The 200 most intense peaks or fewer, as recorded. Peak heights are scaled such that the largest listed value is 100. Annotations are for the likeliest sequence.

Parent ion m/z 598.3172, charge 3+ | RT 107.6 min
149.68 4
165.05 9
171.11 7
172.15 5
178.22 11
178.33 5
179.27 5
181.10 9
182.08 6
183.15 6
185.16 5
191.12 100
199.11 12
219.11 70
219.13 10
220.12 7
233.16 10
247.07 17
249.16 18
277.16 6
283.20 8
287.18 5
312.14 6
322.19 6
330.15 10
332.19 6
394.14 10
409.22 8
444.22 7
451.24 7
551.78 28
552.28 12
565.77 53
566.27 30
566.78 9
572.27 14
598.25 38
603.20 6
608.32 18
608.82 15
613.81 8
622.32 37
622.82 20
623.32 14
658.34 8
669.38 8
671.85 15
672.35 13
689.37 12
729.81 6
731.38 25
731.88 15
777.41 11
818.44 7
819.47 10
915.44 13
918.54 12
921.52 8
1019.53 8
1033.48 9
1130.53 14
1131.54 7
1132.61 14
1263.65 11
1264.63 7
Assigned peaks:
a2: 191.12
b2: 219.11
y2: 219.13
b2 isotope: 220.12
internal PTM-H2O: 312.14
internal PTM: 330.15
b3: 332.19
internal PTMLE: 572.27
y7: 777.41
y9: 1019.53
y10: 1132.61
y11: 1263.65
Call: AFLPTMLEINHGHIVT (near certain)
Monoisotopic mass: 1791.9342 Da; Precursor error: -2.5 ppm; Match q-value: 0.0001; Neutral mass: 1791.930 Da

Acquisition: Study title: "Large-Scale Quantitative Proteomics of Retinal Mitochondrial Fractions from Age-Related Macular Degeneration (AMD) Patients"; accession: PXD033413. Taxon: Homo sapiens. Recorded for this sample: material: retinal pigment epithelium, organelle-enriched fraction; clinical group: no AMD (Minnesota Grading System stage 1). Proteins were subjected to digestion with trypsin. Acquisition instrument: Orbitrap Fusion Lumos.